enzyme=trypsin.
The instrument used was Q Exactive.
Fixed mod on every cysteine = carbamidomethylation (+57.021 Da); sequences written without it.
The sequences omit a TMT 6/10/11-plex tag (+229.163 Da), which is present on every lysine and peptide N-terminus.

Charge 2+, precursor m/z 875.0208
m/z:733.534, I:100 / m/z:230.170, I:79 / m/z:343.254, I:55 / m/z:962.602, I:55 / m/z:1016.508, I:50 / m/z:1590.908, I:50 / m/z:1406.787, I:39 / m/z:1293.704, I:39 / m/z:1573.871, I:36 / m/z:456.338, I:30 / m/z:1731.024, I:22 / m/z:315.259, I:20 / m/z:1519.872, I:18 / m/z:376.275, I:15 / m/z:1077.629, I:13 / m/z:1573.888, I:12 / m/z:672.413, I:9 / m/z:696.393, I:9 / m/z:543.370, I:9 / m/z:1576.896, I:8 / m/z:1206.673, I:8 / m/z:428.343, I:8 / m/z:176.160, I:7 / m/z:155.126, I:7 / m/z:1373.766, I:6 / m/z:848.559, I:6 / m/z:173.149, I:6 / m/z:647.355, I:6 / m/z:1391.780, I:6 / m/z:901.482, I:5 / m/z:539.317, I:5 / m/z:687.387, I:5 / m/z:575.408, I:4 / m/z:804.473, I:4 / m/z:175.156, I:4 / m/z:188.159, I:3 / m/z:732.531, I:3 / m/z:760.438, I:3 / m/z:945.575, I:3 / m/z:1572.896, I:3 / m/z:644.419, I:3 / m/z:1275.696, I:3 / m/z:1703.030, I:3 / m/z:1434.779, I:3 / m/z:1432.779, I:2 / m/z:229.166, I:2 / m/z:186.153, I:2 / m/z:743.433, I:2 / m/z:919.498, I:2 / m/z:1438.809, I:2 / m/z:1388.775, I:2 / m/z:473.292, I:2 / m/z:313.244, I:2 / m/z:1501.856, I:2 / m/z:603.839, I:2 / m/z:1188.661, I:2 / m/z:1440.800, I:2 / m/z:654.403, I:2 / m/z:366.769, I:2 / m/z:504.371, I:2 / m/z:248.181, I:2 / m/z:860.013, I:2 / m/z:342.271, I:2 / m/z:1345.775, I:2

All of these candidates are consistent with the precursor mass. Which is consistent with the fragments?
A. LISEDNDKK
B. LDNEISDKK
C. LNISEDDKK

Answer: A

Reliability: very high, 99%
Matched peaks: 733.534 y2; 230.170 intact tag; 343.254 b1; 962.602 y4; 1016.508 b7; 1406.787 y8; 1293.704 y7; 456.338 b2; 315.259 a1; 376.275 y1; 1077.629 y5; 672.413 b4; 543.370 b3; 1206.673 y6; 428.343 a2; 1373.766 b8; 848.559 y3; 647.355 y7^2; 901.482 b6; 539.317 y5^2; 687.387 b8^2; 945.575 y4-17; 644.419 a4; 1275.696 y7-18; 1388.775 y8-18; 473.292 y4-17^2; 603.839 y6^2; 1188.661 y6-18; 654.403 b4-18; 1345.775 a8